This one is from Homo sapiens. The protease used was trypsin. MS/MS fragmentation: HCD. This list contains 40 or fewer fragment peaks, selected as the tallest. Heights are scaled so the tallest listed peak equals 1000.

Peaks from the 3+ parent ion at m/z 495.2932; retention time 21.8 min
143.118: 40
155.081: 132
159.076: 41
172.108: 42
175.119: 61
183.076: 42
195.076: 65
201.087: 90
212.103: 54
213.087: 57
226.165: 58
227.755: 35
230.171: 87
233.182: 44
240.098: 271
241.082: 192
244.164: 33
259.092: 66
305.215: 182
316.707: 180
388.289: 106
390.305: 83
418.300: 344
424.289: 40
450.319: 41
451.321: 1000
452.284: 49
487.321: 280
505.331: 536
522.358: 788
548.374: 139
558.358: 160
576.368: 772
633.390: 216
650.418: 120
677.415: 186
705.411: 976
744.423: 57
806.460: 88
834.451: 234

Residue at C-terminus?
K (lysine).

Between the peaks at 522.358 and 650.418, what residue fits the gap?
gap=128.060; residue=glutamine (Q); residue mass=128.059

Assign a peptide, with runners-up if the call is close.
#1 (tmtpro)-LSAEEQAK(tmtpro) [secure]

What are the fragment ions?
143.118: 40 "?"
155.081: 132 "?"
159.076: 41 "internal SA"
172.108: 42 "?"
175.119: 61 "?"
183.076: 42 "internal AE-18"
195.076: 65 "?"
201.087: 90 "internal AE"
212.103: 54 "?"
213.087: 57 "?"
226.165: 58 "y(1)^2+"
227.755: 35 "?"
230.171: 87 "?"
233.182: 44 "?"
240.098: 271 "?"
241.082: 192 "internal EE-18"
244.164: 33 "?"
259.092: 66 "internal EE"
305.215: 182 "intact tag"
316.707: 180 "?"
388.289: 106 "?"
390.305: 83 "a(1)"
418.300: 344 "b(1)"
424.289: 40 "?"
450.319: 41 "?"
451.321: 1000 "y(1)"
452.284: 49 "?"
487.321: 280 "b(2)-18"
505.331: 536 "b(2)"
522.358: 788 "y(2)"
548.374: 139 "a(3)"
558.358: 160 "b(3)-18"
576.368: 772 "b(3)"
633.390: 216 "y(3)-17"
650.418: 120 "y(3)"
677.415: 186 "a(4)"
705.411: 976 "b(4)"
744.423: 57 "?"
806.460: 88 "a(5)"
834.451: 234 "b(5)"

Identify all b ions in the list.
b1, b2, b3, b4 and b5.

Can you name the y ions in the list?
y1, y2 and y3.

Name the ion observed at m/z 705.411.
m/z 705.411 is b(4): the first 4 residues (LSAE), charge 1+.